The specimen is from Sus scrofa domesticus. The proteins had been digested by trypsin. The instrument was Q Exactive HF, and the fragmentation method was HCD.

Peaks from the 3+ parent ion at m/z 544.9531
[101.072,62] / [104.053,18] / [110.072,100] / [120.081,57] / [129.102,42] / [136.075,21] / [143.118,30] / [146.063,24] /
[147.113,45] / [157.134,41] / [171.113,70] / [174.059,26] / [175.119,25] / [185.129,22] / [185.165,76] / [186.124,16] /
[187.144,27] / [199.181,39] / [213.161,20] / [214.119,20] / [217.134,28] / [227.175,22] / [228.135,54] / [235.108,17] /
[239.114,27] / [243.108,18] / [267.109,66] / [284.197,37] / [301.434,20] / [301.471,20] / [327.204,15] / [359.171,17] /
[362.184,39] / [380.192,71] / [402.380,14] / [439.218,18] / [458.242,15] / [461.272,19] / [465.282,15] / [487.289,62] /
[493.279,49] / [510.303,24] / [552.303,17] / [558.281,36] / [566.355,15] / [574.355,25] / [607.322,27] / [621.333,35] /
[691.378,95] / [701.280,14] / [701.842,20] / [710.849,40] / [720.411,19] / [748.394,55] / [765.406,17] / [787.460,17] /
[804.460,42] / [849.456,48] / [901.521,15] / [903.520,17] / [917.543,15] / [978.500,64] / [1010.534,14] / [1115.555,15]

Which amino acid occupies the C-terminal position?
Arginine (R)

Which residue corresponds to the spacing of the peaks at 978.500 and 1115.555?
Gap 137.055: histidine (H), residue mass 137.059.

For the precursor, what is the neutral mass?
1631.837 Da, the result of (m/z minus 1.00728) times 3.

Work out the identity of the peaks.
  175.119 y1
  607.322 y5
  720.411 y6
  849.456 y7
  978.500 y8
  1115.555 y9
  558.281 y9++
  710.849 y12++
  213.161 b2
  701.842 y12-H2O++
  185.165 a2
  104.053 imm(M)
  110.072 imm(H)
  120.081 imm(F)

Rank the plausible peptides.
* VLGFTHEEITSMLR	0.99
Likely also present: HELLQPFNVLYEK, charge 3, m/z 543.96; its peaks: y1 147.113, b2 267.109, b3 380.192, y3 439.218, b4 493.279, y4 552.303, b5 621.333